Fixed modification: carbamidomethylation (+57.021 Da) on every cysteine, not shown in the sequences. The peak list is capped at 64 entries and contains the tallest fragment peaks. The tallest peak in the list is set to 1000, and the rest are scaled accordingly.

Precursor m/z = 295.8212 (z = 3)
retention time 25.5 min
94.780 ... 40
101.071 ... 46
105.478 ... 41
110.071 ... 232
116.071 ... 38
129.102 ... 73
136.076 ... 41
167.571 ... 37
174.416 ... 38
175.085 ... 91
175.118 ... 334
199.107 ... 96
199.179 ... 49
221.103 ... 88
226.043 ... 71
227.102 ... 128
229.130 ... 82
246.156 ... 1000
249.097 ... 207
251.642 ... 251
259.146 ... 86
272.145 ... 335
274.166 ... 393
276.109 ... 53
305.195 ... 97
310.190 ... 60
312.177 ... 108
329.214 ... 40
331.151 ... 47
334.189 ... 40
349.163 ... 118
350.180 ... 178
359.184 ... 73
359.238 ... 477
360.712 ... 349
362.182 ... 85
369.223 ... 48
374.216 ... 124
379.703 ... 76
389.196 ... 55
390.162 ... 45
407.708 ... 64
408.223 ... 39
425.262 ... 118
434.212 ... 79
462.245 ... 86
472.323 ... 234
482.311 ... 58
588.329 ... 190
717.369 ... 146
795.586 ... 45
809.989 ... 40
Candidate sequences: {"APEYLHR": "90%"}
Chemical formula: C40H60N12O11
Monoisotopic mass: 884.4505 Da
Intensity explained: 27%
Cleavages seen: 6 of 6
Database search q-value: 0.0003
Order not shown by the fragments: none
Identified fragments: 110.071 imm. H, 136.076 imm. Y, 175.118 y1, 272.145 y6^3, 312.177 y2, 350.180 y5-H2O^2, 359.184 y5^2, 390.162 int PEY, 407.708 y6^2, 425.262 y3, 588.329 y4, 717.369 y5

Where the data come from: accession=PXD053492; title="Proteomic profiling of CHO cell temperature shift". Sample from Cricetulus griseus. The sample was digested using trypsin. The instrument was Orbitrap Eclipse, and the fragmentation method was HCD.